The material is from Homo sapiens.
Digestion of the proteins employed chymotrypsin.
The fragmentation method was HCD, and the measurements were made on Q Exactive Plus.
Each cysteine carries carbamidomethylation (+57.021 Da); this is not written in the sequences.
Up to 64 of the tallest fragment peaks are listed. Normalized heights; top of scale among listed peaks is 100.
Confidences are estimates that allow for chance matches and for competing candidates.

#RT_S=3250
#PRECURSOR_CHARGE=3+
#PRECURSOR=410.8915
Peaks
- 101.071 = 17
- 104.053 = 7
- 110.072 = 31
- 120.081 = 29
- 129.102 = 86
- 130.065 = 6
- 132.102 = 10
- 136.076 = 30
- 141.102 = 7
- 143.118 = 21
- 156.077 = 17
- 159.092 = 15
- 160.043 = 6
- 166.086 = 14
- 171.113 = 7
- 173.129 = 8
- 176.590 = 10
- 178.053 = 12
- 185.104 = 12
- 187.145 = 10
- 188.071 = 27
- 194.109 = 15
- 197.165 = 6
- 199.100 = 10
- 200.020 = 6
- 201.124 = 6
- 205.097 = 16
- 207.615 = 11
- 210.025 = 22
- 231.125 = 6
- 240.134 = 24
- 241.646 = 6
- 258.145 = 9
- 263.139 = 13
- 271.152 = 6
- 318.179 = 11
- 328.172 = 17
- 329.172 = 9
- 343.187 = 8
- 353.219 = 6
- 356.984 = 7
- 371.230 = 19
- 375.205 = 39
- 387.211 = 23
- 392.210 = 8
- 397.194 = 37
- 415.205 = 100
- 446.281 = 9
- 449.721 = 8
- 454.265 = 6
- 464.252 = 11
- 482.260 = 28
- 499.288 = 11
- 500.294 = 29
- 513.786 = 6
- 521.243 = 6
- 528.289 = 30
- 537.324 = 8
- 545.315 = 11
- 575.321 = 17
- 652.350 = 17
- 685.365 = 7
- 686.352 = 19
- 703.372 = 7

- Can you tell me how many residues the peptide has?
  10 residues.

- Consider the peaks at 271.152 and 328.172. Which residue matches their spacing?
  Delta = 57.020; match: glycine (G) (residue mass 57.021).

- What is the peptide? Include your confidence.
  RNGSLQEKLW (0.99)

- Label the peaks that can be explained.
  101.071	imm. Q
156.077	b3-NH3++
159.092	imm. W
199.100	b4-H2O++
205.097	y1
240.134	internal GSL-H2O
258.145	internal GSL
271.152	b2
318.179	y2
328.172	b3
343.187	y5-H2O++
353.219	internal EKL-H2O
371.230	internal EKL
387.211	a4
397.194	b4-H2O
415.205	b4
446.281	y3
499.288	internal LQEK
500.294	a5
513.786	b9++
528.289	b5
575.321	y4
685.365	y5-H2O
686.352	y5-NH3
703.372	y5

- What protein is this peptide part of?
  Peroxisomal membrane protein 4 (PXMP4, Q9Y6I8), residues 56 to 65.

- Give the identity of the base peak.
  At m/z 415.205 the ion is b4, which denotes the first 4 residues (RNGS), charge 1+.